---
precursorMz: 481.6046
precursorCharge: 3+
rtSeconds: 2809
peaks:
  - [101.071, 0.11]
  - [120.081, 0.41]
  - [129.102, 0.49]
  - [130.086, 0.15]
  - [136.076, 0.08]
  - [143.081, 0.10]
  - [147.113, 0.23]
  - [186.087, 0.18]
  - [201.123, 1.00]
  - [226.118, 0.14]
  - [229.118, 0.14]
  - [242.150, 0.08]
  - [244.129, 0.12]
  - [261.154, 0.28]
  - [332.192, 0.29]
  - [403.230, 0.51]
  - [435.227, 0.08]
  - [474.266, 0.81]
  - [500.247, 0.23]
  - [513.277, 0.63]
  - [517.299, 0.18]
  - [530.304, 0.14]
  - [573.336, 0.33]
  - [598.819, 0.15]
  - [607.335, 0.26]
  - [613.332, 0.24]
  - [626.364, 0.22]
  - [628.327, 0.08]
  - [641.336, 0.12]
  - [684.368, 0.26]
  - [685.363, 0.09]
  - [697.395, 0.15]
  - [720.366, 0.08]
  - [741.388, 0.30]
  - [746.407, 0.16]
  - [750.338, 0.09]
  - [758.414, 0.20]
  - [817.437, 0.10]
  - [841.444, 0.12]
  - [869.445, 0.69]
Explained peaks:
y1: 147.113
y4: 517.299
y6: 746.407
y7: 817.437
b4: 513.277
b5: 626.364
b6: 697.395
y1-H2O: 129.102
y1-NH3: 130.086
y5-NH3: 628.327
imm(Q): 101.071
Peptide: RLQDLATQLQEK, 90%
Elemental formula: C61H107N19O21
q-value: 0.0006
Taxon: Mus musculus
Observed mass: 1441.792 Da
Stretches of unproven order: R1-D4, T7-Q8, L9-E11
Probably mixed in: DLDRIAGQVAAANK, 3+, precursor 481.26. Ions: b2 229.118, y2 261.154, y3 332.192, y4 403.230, y5 474.266, b4 500.247, y6 573.336, b5 613.332, b6 684.368, b7 741.388, y8 758.414, b8 869.445

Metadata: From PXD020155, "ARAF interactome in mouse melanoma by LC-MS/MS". Material from Mus musculus was analysed. Sample details: strain: NRAS-mutated mouse melanoma cells; material: cultured melanoma cells; medium: HAM F-12 with 10% fetal bovine serum; extract: anti-ARAF immunoprecipitation, on-bead tryptic digest. Digested with trypsin. Instrument: Q Exactive HF-X, HCD.